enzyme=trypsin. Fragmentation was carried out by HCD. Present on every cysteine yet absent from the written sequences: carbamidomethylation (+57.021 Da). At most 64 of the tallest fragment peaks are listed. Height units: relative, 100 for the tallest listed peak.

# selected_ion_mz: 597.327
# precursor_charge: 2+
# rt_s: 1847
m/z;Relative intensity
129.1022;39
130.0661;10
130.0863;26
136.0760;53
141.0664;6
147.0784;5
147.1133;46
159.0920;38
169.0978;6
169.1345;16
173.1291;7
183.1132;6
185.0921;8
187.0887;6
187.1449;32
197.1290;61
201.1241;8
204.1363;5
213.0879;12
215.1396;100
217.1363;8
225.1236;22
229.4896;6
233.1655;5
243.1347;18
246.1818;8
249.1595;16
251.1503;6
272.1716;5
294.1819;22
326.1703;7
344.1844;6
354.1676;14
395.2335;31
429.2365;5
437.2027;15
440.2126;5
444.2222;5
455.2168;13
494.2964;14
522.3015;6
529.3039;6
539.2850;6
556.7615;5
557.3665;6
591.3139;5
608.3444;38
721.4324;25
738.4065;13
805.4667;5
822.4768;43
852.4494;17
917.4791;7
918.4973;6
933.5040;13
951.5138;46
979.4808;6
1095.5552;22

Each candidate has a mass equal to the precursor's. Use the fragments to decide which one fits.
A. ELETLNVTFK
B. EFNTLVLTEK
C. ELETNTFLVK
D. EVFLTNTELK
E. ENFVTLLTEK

ELETLNVTFK, listed as A. Counting the matched b and y ions gives 9 for A, 2 for B, 6 for C, 1 for D and 2 for E.

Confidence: 0.99
Peak identities: 215.1396 (a2) | 951.5138 (y8) | 147.1133 (y1) | 822.4768 (y7) | 129.1022 (y1-H2O) | 608.3444 (y5) | 395.2335 (y3) | 130.0863 (y1-NH3) | 721.4324 (y6) | 294.1819 (y2) | 225.1236 (b2-H2O) | 243.1347 (b2) | 494.2964 (y4) | 354.1676 (b3-H2O) | 933.5040 (y8-H2O) | 455.2168 (b4-H2O) | 201.1241 (VT internal) | 173.1291 (VT-CO internal) | 344.1844 (a3) | 183.1132 (VT-H2O internal) | 591.3139 (y5-NH3)